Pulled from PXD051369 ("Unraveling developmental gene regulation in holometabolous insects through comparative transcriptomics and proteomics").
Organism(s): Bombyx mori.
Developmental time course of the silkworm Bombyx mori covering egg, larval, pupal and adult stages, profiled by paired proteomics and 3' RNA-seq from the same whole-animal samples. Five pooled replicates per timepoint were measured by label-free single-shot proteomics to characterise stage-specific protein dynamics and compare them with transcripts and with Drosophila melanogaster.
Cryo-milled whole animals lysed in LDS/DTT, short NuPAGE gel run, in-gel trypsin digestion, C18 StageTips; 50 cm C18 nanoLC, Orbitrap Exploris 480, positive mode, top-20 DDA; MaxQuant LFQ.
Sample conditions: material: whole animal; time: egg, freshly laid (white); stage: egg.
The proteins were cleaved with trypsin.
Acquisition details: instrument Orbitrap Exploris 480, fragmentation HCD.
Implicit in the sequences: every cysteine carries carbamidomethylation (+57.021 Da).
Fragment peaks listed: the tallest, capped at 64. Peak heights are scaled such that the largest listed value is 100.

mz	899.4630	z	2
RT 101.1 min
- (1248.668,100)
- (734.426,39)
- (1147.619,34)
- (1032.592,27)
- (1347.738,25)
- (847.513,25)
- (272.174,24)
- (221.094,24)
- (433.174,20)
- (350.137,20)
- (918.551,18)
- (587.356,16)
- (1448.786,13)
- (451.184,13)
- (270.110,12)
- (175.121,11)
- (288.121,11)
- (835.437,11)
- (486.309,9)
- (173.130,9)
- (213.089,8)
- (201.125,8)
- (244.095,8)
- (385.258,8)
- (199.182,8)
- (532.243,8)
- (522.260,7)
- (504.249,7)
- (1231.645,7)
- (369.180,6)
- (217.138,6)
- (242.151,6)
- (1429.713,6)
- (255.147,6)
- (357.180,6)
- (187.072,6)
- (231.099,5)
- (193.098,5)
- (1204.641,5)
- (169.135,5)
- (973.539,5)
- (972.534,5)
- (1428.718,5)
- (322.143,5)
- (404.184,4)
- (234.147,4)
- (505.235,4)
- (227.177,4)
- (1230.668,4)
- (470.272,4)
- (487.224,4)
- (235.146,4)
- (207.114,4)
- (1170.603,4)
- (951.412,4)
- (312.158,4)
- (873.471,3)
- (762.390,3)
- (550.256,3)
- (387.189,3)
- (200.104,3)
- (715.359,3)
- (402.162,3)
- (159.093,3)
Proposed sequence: YGETVTDNAIFTTLPR
Match confidence: 99%
Alternative assignments: none
Modified residues: none
Precursor error: +9.4 ppm
Bond coverage: 14 of 15
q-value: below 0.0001
Residues whose order the peaks leave open: Y1-G2
Fragment assignments: 1248.668 (y11), 734.426 (y6), 1147.619 (y10), 1032.592 (y9), 1347.738 (y12), 847.513 (y7), 272.174 (y2), 221.094 (b2), 433.174 (b4-H2O), 350.137 (b3), 918.551 (y8), 587.356 (y5), 1448.786 (y13), 451.184 (b4), 270.110 (int(GET-H2O)), 175.121 (y1), 288.121 (int(GET)), 486.309 (y4), 173.130 (int(TV-CO)), 213.089 (int(ET-H2O)), 201.125 (int(TV)), 385.258 (y3), 532.243 (b5-H2O), 522.260 (a5), 1231.645 (y11-NH3), 255.147 (y2-NH3), 187.072 (int(GE)), 231.099 (int(ET)), 193.098 (a2), 322.143 (a3), 1230.668 (y11-H2O), 951.412 (b9), 550.256 (b5), 387.189 (int(GETV)), 402.162 (int(TDNA))